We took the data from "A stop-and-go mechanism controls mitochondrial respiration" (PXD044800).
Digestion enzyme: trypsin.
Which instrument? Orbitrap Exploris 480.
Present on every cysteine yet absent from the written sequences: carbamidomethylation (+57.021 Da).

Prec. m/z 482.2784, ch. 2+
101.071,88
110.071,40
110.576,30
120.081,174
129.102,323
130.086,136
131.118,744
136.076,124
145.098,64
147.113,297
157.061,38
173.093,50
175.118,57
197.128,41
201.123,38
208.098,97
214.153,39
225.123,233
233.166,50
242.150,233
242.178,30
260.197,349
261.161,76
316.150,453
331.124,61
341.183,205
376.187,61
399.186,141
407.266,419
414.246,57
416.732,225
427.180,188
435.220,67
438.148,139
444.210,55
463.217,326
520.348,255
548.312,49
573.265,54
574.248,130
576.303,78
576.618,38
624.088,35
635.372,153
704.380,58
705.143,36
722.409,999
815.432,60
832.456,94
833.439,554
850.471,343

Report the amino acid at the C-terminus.
The residue is lysine (K).

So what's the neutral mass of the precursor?
The neutral mass is 962.542 Da, from (m/z − 1.00728) × 2.

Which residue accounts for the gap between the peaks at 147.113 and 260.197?
Peak-to-peak difference 113.084; matches leucine or isoleucine (L/I), residue mass 113.084.

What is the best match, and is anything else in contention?
1) LQSDIFLK	high

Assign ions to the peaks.
immonium Q (101.071), immonium F (120.081), y1-H2O (129.102), y1-NH3 (130.086), y1 (147.113), a2 (214.153), b2-NH3 (225.123), internal IF-CO (233.166), b2 (242.150), y2 (260.197), internal IF (261.161), internal SDI (316.150), internal QSD (331.124), internal DIF (376.187), y3 (407.266), y7-H2O²⁺ (416.732), b4-NH3 (427.180), b4 (444.210), internal SDIF (463.217), y4 (520.348), y5 (635.372), y6 (722.409), y7-H2O (832.456), y7-NH3 (833.439), y7 (850.471)

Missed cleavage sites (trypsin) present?
None.

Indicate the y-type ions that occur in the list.
y1, y2, y3, y4, y5, y6 and y7.